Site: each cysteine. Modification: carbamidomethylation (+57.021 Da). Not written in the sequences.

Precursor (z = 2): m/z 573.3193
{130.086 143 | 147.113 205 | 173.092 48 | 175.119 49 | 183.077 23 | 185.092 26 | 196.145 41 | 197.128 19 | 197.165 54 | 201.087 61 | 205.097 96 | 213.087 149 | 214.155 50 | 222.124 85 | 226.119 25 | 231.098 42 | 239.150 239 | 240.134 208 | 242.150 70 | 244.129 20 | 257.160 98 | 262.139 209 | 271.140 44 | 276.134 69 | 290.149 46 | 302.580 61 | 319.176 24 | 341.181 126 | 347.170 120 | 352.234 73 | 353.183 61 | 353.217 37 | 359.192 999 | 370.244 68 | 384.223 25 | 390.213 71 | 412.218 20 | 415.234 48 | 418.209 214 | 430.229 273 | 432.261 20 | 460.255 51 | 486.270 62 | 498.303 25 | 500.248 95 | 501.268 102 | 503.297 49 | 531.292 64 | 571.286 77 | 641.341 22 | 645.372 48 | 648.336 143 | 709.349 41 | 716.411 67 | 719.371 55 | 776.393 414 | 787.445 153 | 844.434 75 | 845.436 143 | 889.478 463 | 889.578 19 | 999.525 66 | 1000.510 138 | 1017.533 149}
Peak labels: 147.113 y1, 262.139 y2, 359.192 y3, 430.229 y4, 501.268 y5, 648.336 y6, 719.371 y7, 776.393 y8, 889.478 y9, 1017.533 y10, 257.160 b2, 370.244 b3, 498.303 b5, 645.372 b6, 716.411 b7, 787.445 b8, 999.525 b10, 130.086 y1-NH3, 244.129 y2-H2O, 341.181 y3-H2O, 412.218 y4-H2O, 1000.510 y10-NH3, 239.150 b2-H2O, 240.134 b2-NH3, 352.234 b3-H2O, 353.217 b3-NH3, 185.092 internal-PD-CO, 213.087 internal-PD, 214.155 internal-QI-CO, 242.150 internal-QI, 276.134 internal-GAF, 290.149 internal-AFA, 347.170 internal-GAFA
First choice: KQIGAFAAPDK
Estimated confidence: almost certain
Molecular formula: C52H84N14O15
Cleavages seen: 10 of 10
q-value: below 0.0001
From protein: acetate--CoA ligase (KK1_043678, A0A151QY83)
Protein positions: 691-701
Taxon: Cajanus cajan
Measured neutral mass: 1144.624 Da

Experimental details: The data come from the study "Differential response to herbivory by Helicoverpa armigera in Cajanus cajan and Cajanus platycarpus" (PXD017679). Taxonomy: Cajanus cajan. The sample: material: leaf. The enzyme used for digestion was trypsin. Spectra were acquired on Q Exactive HF.